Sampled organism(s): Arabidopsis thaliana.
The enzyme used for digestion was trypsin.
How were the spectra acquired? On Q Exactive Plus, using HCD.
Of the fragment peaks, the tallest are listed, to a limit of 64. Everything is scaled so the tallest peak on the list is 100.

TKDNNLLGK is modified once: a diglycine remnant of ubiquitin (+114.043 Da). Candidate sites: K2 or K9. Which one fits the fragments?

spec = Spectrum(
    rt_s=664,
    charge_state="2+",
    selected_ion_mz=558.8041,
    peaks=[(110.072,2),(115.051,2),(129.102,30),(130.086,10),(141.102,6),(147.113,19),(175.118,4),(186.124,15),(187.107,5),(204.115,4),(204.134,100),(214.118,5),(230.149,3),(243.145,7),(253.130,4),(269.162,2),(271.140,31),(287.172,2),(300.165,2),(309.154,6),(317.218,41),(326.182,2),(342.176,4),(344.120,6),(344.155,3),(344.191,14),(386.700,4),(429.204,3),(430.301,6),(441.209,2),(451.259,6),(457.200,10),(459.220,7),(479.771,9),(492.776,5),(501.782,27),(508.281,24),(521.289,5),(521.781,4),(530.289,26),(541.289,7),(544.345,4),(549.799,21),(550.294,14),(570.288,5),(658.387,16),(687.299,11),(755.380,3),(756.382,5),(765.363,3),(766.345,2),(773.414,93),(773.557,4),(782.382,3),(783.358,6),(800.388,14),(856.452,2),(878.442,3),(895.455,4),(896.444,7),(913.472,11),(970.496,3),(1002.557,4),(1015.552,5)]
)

Checked against y2 at 204.134, y3 at 317.218 and y7 at 773.414: K2 fits, no fit for K9. It sits on K2: TK(gg)DNNLLGK.

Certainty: 0.99
Ions assigned: 129.102 [y1-H2O], 130.086 [y1-NH3], 147.113 [y1], 186.124 [y2-H2O], 187.107 [y2-NH3], 204.134 [y2], 317.218 [y3], 326.182 [b2-H2O], 342.176 [internal NNL], 344.120 [internal DNN], 344.155 [b5²⁺], 344.191 [b2], 430.301 [y4], 441.209 [b3-H2O], 457.200 [internal DNNL], 459.220 [b3], 508.281 [y8²⁺], 544.345 [y5], 549.799 [precursor-H2O²⁺], 550.294 [precursor-NH3²⁺], 658.387 [y6], 687.299 [b5], 756.382 [y7-NH3], 773.414 [y7], 782.382 [b6-H2O], 783.358 [b6-NH3], 800.388 [b6], 895.455 [b7-H2O], 896.444 [b7-NH3], 913.472 [b7], 970.496 [b8], 1015.552 [y8]